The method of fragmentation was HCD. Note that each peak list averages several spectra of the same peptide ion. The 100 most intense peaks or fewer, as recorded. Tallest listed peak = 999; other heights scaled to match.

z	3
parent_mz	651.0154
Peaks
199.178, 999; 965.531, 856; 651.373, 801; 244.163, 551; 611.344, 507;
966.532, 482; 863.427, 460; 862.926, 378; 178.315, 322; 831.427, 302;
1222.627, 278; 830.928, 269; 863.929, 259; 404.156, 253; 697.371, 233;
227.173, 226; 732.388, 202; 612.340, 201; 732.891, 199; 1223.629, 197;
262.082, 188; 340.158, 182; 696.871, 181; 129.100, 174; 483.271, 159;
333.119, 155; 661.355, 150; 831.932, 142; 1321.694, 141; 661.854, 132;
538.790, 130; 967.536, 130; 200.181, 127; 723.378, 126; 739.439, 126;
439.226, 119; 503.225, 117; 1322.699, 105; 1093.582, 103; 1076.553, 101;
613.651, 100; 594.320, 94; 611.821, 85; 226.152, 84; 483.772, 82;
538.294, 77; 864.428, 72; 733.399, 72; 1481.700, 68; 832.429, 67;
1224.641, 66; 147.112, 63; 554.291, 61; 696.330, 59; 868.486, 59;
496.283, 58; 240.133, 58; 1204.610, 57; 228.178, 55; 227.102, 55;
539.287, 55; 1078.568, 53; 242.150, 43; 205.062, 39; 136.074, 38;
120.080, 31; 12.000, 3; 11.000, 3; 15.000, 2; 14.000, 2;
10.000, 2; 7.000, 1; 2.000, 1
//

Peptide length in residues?
Its length is 19 residues.

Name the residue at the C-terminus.
The residue is lysine (K).

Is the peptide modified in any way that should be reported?
Yes. Present: oxidation on M5.

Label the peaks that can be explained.
| m/z | ion |
|---|---|
| 147.11 | y1 |
| 244.16 | y2 |
| 611.34 | y6 |
| 739.44 | y7 |
| 868.49 | y8 |
| 965.53 | y9 |
| 483.27 | y9²⁺ |
| 1093.58 | y10 |
| 1222.63 | y11 |
| 611.82 | y11²⁺ |
| 1321.69 | y12 |
| 661.36 | y12²⁺ |
| 696.87 | y13²⁺ |
| 732.39 | y14²⁺ |
| 862.93 | y17²⁺ |
| 227.17 | b2 |
| 129.10 | y1-H2O |
| 226.15 | y2-H2O |
| 594.32 | y6-NH3 |
| 1076.55 | y10-NH3 |
| 538.29 | y10-H2O²⁺ |
| 538.79 | y10-NH3²⁺ |
| 1204.61 | y11-H2O |
| 723.38 | y14-H2O²⁺ |
| 830.93 | y17-CH4SO²⁺ |
| 199.18 | a2 |
| 205.06 | int. GM(ox) |
| 227.10 | int. PE |
| 240.13 | int. PAA |
| 242.15 | int. AAV |
| 262.08 | int. GGM(ox) |
| 333.12 | int. GGM(ox)A |
| 200.18 | a2 isotope |
| 228.18 | b2 isotope |
| 483.77 | y9²⁺ isotope |
| 539.29 | y10-NH3²⁺ isotope |
| 612.34 | y6 isotope |
| 661.85 | y12²⁺ isotope |
| 697.37 | y13²⁺ isotope |
| 732.89 | y14²⁺ isotope |
| 733.40 | y14²⁺ 2nd isotope |
| 831.43 | y17-CH4SO²⁺ isotope |
| 831.93 | y17-CH4SO²⁺ 2nd isotope |
| 832.43 | y17-CH4SO²⁺ 3rd isotope |
| 863.43 | y17²⁺ isotope |
| 863.93 | y17²⁺ 2nd isotope |
| 864.43 | y17²⁺ 3rd isotope |
| 966.53 | y9 isotope |
| 967.54 | y9 2nd isotope |
| 1223.63 | y11 isotope |
| 1224.64 | y11 2nd isotope |
| 1322.70 | y12 isotope |

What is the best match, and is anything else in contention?
#1 ILGGM(ox)AAVEQPEKPAAQPK, near certain